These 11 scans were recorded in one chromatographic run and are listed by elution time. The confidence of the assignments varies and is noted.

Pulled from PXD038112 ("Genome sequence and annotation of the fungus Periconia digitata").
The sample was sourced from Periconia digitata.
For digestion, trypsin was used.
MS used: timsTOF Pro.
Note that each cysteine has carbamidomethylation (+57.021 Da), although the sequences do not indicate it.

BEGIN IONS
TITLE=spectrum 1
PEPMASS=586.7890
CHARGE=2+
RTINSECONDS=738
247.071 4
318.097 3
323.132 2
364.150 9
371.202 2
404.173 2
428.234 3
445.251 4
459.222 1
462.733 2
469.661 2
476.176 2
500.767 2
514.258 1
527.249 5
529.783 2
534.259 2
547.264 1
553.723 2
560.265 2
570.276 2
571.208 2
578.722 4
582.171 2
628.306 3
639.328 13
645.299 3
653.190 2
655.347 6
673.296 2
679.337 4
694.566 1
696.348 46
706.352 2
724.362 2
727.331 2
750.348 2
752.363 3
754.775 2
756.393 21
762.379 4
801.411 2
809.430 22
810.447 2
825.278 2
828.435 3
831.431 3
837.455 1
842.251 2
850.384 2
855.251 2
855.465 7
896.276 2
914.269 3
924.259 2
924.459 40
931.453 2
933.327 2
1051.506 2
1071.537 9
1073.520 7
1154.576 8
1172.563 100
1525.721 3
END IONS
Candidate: TFDLGGHAQAR
Confidence: 99%
Runners-up: n/a
Ions assigned: 445.25: y4, 639.33: y6, 696.35: y7, 809.43: y8, 924.46: y9, 462.73: y9²⁺, 1071.54: y10, 364.15: b3, 534.26: b5, 679.34: y7-NH3, 459.22: b4-H2O

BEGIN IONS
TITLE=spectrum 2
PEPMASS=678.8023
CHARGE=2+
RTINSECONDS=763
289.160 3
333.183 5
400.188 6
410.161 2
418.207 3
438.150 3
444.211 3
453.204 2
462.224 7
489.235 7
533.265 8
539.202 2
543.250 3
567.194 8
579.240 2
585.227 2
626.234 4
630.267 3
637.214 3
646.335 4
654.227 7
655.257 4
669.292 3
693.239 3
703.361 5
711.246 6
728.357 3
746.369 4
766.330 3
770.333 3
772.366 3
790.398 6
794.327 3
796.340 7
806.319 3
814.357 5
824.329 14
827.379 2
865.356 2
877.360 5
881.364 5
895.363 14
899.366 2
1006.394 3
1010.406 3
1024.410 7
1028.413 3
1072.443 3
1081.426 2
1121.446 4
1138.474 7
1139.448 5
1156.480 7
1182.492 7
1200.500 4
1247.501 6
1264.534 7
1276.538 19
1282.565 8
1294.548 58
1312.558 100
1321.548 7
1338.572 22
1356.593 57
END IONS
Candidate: GVQEESGLAETGR, carrying an aluminium ion in place of three protons (+23.958 Da) at an undetermined site
Confidence: 90%
Runners-up: n/a
Ions assigned: 333.18: y3, 462.22: y4, 533.27: y5, 646.34: y6, 703.36: y7, 790.40: y8, 1072.44: y10, 1200.50: y11, 438.15: b4, 567.19: b5, 654.23: b6, 711.25: b7, 824.33: b8, 895.36: b9, 1024.41: b10, 1182.49: b12, 444.21: y4-H2O, 693.24: b7-H2O, 806.32: b8-H2O, 877.36: b9-H2O, 1006.39: b10-H2O, 410.16: a4, 539.20: a5, 626.23: a6, 796.34: a8, 1356.59: p

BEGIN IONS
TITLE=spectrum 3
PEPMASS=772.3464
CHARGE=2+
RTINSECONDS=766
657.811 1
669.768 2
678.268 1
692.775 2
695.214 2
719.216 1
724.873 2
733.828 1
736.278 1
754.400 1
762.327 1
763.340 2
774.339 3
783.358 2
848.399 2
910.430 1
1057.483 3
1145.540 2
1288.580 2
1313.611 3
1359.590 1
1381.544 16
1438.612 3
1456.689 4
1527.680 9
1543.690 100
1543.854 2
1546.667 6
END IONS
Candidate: SPASGSFQYQSGEAK
Confidence: 85%
Runners-up: something else - 15%
Ions assigned: 910.43: y8, 1057.48: y9, 1288.58: y12, 1456.69: y14, 762.33: b8, 763.34: p-H2O²⁺

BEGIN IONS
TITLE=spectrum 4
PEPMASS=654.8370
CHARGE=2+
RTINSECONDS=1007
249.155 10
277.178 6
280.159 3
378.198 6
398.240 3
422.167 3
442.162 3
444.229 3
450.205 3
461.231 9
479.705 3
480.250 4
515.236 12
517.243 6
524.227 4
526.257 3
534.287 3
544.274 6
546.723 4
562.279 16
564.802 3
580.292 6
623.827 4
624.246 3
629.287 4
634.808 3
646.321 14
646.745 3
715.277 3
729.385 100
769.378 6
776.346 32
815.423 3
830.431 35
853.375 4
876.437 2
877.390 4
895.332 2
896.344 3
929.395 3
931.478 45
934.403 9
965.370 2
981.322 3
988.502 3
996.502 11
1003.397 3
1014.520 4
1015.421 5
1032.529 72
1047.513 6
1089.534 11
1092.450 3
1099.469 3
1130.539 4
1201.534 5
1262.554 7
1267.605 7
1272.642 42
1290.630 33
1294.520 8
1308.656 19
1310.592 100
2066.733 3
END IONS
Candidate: YLTTTPEQVTR
Confidence: 85%
Runners-up: something else - 15%
Ions assigned: 729.39: y6, 830.43: y7, 931.48: y8, 1032.53: y9, 378.20: b3, 580.29: b5, 1014.52: y9-H2O, 564.80: y10-NH3²⁺, 461.23: b4-H2O, 562.28: b5-H2O, 249.16: a2, 646.32: p-NH3²⁺

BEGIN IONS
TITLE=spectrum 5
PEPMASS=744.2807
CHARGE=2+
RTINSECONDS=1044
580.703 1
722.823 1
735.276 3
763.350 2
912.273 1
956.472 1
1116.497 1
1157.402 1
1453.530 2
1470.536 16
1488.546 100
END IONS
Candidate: DSKPEDWVDESK with an iron(III) ion in place of three protons (+52.911 Da) (unlocalised)
Confidence: 40%
Runners-up: something else - 60%
Ions assigned: 763.35: y6, 1157.40: y9, 735.28: p-H2O²⁺

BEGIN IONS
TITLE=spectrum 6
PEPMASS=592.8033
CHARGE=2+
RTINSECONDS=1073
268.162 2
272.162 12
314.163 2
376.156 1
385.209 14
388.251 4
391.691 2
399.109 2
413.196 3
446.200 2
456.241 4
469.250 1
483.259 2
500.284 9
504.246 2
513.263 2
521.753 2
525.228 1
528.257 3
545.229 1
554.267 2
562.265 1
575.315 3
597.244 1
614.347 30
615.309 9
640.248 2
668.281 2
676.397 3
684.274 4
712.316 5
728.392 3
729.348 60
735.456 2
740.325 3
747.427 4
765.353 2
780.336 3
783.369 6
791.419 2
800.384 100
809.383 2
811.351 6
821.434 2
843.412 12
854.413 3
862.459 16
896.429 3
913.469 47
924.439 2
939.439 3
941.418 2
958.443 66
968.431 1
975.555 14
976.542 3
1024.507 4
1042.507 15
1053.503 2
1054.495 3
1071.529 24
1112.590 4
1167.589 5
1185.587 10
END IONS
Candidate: ILDDNPELQK
Confidence: 99%
Runners-up: n/a
Ions assigned: 388.25: y3, 614.35: y5, 728.39: y6, 843.41: y7, 958.44: y8, 1071.53: y9, 941.42: y8-NH3, 1053.50: y9-H2O, 1054.50: y9-NH3, 780.34: b7-NH3

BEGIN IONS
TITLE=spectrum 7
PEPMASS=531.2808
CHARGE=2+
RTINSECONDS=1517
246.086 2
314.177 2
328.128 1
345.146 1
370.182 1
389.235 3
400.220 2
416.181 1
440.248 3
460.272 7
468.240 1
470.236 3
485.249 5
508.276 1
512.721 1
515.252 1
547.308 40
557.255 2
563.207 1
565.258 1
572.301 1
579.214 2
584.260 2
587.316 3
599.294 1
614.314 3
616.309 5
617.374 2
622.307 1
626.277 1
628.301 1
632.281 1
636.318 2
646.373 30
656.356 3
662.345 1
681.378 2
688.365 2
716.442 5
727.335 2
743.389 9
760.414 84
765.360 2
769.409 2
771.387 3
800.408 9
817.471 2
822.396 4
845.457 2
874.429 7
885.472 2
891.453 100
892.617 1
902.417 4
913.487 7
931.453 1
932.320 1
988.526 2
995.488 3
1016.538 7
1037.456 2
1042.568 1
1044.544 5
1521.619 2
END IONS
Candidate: GIMNVSALEK
Confidence: 99%
Runners-up: n/a
Ions assigned: 389.24: y3, 460.27: y4, 547.31: y5, 646.37: y6, 760.41: y7, 891.45: y8, 743.39: y7-NH3, 874.43: y8-NH3

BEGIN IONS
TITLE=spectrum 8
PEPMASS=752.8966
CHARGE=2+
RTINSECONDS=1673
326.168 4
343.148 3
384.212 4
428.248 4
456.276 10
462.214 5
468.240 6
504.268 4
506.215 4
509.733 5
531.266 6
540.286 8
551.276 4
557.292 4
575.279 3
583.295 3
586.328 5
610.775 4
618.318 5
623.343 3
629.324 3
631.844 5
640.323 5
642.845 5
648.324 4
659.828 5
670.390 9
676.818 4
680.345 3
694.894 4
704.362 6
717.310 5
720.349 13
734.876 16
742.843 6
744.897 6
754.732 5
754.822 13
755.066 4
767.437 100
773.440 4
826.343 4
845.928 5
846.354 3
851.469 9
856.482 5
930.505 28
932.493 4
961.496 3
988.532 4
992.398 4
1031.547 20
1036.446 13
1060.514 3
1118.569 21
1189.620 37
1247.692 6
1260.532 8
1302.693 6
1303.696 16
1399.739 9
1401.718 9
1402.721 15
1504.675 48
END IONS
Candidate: TTLASTYPVDAPIR
Confidence: 99%
Runners-up: n/a
Ions assigned: 670.39: y6, 767.44: y7, 930.51: y8, 1031.55: y9, 1118.57: y10, 1189.62: y11, 1302.69: y12, 551.28: y10-NH3²⁺, 642.85: y12-H2O²⁺, 557.29: b6-H2O, 720.35: b7-H2O

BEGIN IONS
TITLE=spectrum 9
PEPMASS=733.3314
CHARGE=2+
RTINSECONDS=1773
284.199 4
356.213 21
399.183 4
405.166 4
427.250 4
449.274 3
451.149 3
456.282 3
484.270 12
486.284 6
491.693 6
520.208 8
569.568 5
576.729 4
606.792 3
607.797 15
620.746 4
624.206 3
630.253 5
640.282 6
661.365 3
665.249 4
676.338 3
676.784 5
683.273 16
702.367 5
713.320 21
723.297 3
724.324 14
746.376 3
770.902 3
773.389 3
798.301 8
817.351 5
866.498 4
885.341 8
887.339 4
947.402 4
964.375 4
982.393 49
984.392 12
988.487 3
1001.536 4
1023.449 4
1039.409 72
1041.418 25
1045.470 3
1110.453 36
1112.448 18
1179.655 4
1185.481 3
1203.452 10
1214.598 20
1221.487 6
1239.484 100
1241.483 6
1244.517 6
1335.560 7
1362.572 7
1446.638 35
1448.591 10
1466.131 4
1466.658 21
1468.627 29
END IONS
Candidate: LIEAGPSDFMDDR
Confidence: 99%
Runners-up: n/a
Ions assigned: 405.17: y3, 683.27: y5, 798.30: y6, 885.34: y7, 982.39: y8, 491.69: y8²⁺, 1039.41: y9, 520.21: y9²⁺, 1110.45: y10, 1239.48: y11, 676.78: y12²⁺, 356.21: b3, 427.25: b4, 484.27: b5, 964.38: y8-H2O, 1221.49: y11-H2O, 1335.56: y12-NH3, 724.32: p-H2O²⁺

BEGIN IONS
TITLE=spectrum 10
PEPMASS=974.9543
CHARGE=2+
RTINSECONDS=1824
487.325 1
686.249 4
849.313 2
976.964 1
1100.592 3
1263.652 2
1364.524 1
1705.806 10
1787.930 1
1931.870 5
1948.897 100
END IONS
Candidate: AGDPCNAYGNDVEVLNLK
Confidence: 60%
Runners-up: something else - 40%
Ions assigned: 487.33: y4, 1100.59: y10, 1263.65: y11, 1705.81: y15, 686.25: b7, 849.31: b8, 1948.90: p

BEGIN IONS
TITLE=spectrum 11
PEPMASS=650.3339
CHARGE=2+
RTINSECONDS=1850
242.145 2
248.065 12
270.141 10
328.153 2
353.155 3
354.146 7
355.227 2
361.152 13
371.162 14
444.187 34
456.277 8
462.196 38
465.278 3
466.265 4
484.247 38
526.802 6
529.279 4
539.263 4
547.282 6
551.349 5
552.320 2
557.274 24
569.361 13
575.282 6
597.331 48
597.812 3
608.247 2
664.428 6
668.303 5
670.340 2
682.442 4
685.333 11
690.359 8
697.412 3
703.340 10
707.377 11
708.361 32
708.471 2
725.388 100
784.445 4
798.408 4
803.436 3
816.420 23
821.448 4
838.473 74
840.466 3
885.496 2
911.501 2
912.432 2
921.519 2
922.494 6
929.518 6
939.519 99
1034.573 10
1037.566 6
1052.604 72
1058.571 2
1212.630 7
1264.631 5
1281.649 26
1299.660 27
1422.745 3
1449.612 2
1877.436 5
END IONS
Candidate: SCLTIQLIQSH
Confidence: 99%
Runners-up: n/a
Ions assigned: 371.16: y3, 484.25: y4, 597.33: y5, 725.39: y6, 838.47: y7, 939.52: y8, 1052.60: y9, 526.80: y9²⁺, 1212.63: y10, 248.07: b2, 361.15: b3, 462.20: b4, 575.28: b5, 703.34: b6, 816.42: b7, 929.52: b8, 353.16: y3-H2O, 707.38: y6-H2O, 708.36: y6-NH3, 821.45: y7-NH3, 921.52: y8-H2O, 922.49: y8-NH3, 597.81: y10-H2O²⁺, 444.19: b4-H2O, 557.27: b5-H2O, 685.33: b6-H2O, 798.41: b7-H2O, 911.50: b8-H2O, 1299.66: p, 456.28: int(LTIQ)